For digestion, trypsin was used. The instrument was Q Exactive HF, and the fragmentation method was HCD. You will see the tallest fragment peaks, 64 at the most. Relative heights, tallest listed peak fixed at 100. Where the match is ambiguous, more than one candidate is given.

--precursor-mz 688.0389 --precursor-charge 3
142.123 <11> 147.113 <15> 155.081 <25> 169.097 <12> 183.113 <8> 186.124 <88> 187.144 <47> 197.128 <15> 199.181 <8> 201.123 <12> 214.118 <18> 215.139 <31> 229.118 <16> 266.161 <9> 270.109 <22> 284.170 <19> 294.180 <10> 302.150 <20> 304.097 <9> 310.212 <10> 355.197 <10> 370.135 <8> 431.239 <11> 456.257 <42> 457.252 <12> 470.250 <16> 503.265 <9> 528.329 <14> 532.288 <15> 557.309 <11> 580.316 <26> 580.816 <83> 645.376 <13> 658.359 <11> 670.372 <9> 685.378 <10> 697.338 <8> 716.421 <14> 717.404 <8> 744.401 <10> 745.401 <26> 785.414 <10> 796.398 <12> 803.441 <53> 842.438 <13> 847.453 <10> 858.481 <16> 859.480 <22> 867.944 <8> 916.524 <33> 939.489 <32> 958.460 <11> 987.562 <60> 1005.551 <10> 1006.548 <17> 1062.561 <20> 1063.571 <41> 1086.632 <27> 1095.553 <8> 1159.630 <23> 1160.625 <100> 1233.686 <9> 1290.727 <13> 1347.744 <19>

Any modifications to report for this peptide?
Modifications to report: none.

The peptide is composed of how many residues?
It has 21 residues.

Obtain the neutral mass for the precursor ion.
Result 2061.095 Da; calc: (m/z − 1.00728) × 3.

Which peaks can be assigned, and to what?
| m/z | ion |
|---|---|
| 147.113 | y1 |
| 284.170 | y2 |
| 431.239 | y3 |
| 532.288 | y4 |
| 645.376 | y5 |
| 803.441 | y7 |
| 916.524 | y8 |
| 987.562 | y9 |
| 1086.632 | y10 |
| 1290.727 | y12 |
| 1347.744 | y13 |
| 867.944 | y18^2 |
| 215.139 | b2 |
| 266.161 | y2-H2O |
| 744.401 | y15-H2O^2 |
| 197.128 | b2-H2O |
| 310.212 | b3-H2O |
| 958.460 | b11-H2O |
| 187.144 | a2 |

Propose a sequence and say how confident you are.
1) LTIDGGSAGGFVALSALTFHK: confident, 99%

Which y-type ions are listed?
y1, y2, y3, y4, y5, y7, y8, y9, y10, y12, y13 and y18.